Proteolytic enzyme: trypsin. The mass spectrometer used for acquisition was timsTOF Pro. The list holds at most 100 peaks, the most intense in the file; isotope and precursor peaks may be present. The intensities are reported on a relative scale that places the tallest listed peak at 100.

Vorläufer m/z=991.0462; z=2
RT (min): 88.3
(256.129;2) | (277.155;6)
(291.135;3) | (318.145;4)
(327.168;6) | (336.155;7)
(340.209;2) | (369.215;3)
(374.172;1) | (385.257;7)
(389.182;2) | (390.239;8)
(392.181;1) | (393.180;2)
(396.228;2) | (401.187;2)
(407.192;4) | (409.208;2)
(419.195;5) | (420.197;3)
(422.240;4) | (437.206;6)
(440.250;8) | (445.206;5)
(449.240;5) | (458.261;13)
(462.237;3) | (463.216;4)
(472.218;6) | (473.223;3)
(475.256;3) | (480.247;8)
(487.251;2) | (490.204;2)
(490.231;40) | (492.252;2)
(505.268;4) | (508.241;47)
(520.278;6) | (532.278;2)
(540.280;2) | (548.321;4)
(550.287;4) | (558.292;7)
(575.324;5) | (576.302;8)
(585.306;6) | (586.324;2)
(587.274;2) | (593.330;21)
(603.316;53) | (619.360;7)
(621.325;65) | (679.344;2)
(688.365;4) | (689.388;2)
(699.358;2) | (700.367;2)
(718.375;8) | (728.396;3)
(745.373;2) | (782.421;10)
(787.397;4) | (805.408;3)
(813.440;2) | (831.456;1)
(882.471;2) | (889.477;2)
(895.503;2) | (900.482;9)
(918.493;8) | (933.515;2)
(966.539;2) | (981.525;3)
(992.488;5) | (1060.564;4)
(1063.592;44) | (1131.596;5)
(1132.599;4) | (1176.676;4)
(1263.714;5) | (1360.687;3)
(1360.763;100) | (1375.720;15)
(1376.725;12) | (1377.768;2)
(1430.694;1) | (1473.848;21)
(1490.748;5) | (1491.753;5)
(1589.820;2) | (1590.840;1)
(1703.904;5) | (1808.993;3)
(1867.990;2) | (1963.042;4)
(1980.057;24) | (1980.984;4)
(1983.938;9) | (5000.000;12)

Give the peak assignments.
[(385.26, "y3 +PLR"), (548.32, "y4 +Y"), (619.36, "y5 +A"), (782.42, "y6 +Y"), (895.50, "y7 +L"), (966.54, "y8 +A"), (1063.59, "y9 +P"), (1176.68, "y10 +L"), (1263.71, "y11 +S"), (1360.76, "y12 +P"), (1473.85, "y13 +L"), (1808.99, "y16 +YTA"), (336.16, "b3 +TAY"), (437.21, "b4 +T"), (508.24, "b5 +A"), (621.33, "b6 +L"), (718.38, "b7 +P"), (805.41, "b8 +S"), (918.49, "b9 +L"), (318.15, "b3-H2O"), (419.20, "b4-H2O"), (490.23, "b5-H2O"), (603.32, "b6-H2O"), (787.40, "b8-H2O"), (900.48, "b9-H2O"), (409.21, "a4"), (480.25, "a5"), (593.33, "a6"), (277.16, "LY internal"), (369.22, "ALPS internal"), (407.19, "AYTA internal"), (449.24, "YTAL internal"), (679.34, "PALYAY internal"), (420.20, "b4-H2O+i")]

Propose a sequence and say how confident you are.
TAYTALPSLPALYAYPLR - 0.99